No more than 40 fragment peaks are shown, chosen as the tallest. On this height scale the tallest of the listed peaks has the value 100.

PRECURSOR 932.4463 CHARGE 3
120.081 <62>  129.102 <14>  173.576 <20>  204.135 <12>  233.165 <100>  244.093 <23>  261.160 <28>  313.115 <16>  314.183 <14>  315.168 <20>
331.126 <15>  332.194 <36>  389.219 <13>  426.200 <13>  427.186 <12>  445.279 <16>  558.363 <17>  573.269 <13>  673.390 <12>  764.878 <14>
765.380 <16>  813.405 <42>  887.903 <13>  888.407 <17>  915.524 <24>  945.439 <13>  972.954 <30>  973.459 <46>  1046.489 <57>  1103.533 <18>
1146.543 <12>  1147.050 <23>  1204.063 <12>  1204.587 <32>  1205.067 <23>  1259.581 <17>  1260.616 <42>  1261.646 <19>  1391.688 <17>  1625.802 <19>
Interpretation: FIQDSIFGLC(mmts)PHMTEDNKDLIQGK [99%]
Modified residues: methylthio (MMTS) blocking on C10
Molecular formula: C122H191N31O38S3
Intensity explained: 80%
Cleavages seen: 15 of 23
Protein match: Protein disulfide-isomerase A3 (Pdia3, P27773)
Protein positions: 235-258
Taxon: Mus musculus
Order not fixed by the main ion series: F1-I2, S5-I6, G8-L9, M13-D16, N17-K18, G23-K24
Fragment assignments: a(2) 233.165; imm F 120.081; y(18)^2 1046.489; y(17)^2 13C 973.459; y(14)^2 813.405; y(3) 332.194; y(17)^2 972.954; b(2) 261.160; y(8) 915.524; y(20)^2 13C 1147.050; internal QD 244.093; y(3)-NH3 315.168; y(14) 1625.802; y(5) 558.363; y(12) 1391.688; y(15)^2 13C 888.407; y(22)-NH3^2 1259.581; internal QDS-H2O 313.115; y(4) 445.279; y(13)^2 13C 765.380; internal QDS 331.126; y(1)-H2O 129.102; y(3)-H2O 314.183; y(13)^2 764.878; b(3) 389.219; y(15)^2 887.903; b(5)-H2O 573.269; y(21)^2 1204.063; y(20)^2 1146.543; y(6) 673.390; y(2) 204.135

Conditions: Taxon: Mus musculus. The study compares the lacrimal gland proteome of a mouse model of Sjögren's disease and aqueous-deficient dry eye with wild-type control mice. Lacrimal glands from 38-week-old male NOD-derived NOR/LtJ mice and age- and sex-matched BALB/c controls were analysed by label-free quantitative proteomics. Conditions of this sample: material: lacrimal gland; strain: NOR/LtJ (NOD-derived); health: Sjögren's disease model (dry eye); time: 38 weeks of age; extract: urea lysate, S-Trap tryptic digest. The protease here was trypsin. Fragmentation by HCD; spectra measured on Orbitrap Fusion ETD.